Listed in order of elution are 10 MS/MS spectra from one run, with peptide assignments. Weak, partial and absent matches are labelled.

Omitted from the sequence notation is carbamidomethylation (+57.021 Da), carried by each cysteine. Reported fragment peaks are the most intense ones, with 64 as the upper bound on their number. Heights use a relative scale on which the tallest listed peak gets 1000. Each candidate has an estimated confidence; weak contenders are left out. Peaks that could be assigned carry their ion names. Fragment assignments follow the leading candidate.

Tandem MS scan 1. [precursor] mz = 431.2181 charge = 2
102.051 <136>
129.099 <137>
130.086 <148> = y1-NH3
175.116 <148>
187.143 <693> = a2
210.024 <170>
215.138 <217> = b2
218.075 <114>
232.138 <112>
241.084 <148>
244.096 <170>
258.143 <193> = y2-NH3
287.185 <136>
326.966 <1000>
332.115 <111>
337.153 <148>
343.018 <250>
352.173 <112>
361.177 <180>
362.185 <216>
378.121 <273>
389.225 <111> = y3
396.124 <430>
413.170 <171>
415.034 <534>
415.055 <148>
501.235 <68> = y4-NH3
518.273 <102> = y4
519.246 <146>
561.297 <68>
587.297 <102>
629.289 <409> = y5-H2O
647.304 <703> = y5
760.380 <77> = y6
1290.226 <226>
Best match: TLEENQK
Posterior probability: 0.95
Stretches of unproven order: N5-K7

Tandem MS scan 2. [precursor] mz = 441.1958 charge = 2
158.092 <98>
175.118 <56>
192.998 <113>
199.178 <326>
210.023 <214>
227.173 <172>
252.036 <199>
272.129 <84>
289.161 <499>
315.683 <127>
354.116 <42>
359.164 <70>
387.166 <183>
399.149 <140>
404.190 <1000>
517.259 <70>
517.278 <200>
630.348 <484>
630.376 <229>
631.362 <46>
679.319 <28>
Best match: unknown

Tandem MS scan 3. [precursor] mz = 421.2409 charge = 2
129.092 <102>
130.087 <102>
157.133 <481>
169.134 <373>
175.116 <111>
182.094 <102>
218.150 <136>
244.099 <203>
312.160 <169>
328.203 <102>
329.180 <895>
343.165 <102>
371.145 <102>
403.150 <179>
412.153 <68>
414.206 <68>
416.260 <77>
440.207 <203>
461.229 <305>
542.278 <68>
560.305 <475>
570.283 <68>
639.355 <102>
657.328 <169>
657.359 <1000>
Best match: no confident match

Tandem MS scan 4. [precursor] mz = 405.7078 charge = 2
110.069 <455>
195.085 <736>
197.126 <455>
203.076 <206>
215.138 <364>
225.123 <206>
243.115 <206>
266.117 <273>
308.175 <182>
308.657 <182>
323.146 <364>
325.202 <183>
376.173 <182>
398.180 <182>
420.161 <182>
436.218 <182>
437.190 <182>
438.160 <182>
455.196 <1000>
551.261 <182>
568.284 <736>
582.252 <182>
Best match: no confident match

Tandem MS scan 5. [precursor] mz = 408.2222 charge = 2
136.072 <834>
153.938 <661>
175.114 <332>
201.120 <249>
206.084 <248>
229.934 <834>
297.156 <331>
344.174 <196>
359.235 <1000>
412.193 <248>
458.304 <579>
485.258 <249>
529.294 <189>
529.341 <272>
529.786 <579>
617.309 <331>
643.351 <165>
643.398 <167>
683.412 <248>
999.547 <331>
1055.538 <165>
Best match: none found

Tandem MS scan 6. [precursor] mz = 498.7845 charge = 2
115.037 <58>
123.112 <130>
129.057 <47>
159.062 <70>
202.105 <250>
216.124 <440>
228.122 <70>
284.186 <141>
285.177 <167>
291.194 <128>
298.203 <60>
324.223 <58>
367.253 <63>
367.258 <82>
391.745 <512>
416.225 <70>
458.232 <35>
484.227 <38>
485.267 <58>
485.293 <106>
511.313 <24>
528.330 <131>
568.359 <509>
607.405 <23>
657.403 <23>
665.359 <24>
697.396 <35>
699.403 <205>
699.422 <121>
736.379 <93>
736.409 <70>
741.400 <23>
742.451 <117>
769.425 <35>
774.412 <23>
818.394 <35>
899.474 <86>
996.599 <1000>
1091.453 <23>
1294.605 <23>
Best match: no reliable match

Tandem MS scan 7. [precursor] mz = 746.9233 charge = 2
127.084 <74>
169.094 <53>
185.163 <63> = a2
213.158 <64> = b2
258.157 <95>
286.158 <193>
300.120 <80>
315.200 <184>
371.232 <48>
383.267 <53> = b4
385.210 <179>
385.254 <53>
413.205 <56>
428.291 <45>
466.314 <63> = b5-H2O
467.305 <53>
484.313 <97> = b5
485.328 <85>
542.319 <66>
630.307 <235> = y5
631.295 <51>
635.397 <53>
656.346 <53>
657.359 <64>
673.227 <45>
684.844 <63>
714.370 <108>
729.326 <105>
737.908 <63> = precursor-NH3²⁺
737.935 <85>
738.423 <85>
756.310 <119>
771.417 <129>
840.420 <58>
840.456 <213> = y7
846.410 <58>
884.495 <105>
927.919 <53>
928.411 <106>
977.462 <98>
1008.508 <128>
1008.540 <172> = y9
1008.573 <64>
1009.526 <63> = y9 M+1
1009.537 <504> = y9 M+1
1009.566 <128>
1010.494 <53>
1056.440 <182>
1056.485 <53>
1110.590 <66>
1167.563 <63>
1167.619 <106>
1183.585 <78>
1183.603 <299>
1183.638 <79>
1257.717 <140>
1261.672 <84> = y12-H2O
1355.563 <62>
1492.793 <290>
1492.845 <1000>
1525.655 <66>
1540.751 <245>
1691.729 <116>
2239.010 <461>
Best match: LVLGTPAPLPCTPR picked at isotope +1
Posterior probability: 0.90
Stretches of unproven order: L1-V2, L3-G4, P6-A7, P8-L9, P10-R14

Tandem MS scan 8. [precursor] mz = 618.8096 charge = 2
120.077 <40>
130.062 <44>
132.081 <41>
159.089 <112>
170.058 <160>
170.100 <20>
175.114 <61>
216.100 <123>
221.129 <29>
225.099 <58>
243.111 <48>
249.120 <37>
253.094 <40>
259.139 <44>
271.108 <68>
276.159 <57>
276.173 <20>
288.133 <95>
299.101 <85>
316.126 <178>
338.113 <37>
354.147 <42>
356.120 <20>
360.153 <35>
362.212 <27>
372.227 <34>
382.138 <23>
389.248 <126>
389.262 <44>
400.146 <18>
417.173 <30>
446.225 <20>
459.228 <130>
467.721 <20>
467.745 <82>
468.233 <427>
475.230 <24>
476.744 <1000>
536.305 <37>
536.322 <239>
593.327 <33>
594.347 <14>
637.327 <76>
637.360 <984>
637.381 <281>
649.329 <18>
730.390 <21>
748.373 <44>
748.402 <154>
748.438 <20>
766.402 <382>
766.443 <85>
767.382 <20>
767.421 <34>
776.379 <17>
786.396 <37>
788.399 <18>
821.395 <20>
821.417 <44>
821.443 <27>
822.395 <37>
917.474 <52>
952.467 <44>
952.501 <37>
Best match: no confident match

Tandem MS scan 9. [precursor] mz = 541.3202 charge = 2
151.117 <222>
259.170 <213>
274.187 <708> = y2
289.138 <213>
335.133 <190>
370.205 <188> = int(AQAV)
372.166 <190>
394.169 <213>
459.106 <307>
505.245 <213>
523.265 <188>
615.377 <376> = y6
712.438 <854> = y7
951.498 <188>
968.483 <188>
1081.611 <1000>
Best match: RGRPAAQAVR
Posterior probability: 0.85
Stretches of unproven order: R1-R3, A5-A8, V9-R10

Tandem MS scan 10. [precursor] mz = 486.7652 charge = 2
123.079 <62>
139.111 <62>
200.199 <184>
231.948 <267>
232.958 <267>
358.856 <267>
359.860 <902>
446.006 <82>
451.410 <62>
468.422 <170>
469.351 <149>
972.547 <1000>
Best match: VQLQGSAGGR
Posterior probability: 0.50

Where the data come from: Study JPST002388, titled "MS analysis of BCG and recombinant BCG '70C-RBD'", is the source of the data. The sample: organism: Mycobacterium bovis BCG; medium: Sauton medium; extract: SDS-PAGE gel band, in-gel trypsin digest. Protease used: trypsin. MS used: TripleTOF 5600.